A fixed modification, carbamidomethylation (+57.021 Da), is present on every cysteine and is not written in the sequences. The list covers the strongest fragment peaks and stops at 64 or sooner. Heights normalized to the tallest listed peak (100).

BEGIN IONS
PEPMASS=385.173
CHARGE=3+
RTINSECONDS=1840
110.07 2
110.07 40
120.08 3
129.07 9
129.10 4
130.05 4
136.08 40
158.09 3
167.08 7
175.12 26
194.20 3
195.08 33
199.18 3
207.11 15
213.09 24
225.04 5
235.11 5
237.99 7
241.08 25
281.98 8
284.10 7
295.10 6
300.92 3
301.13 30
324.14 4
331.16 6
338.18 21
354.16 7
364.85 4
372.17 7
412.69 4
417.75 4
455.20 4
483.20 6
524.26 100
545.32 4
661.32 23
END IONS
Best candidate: EQ(+0.98)AYHWYR
Estimated probability: 99%
PTMs: deamidation on Q2 | Formula: C54H68N14O15 | Source protein: Mitogen-activated protein kinase kinase kinase 6 (MAP3K6, O95382) | Organism: Homo sapiens | Residues whose order the peaks leave open: E1-A3
Peak labels:
ion	m/z
y3+	524.26
imm(H)	110.07
imm(Y)	136.08
int YH	301.13
y1+	175.12
b2-H2O+	241.08
y4+	661.32
y2+	338.18
int AY-CO	207.11
int AYH	372.17
y4++	331.16
int AY	235.11
y5++	412.69
y1-NH3+	158.09

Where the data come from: Sample origin: Homo sapiens. Proteolysis: trypsin. How were the ions fragmented? By HCD.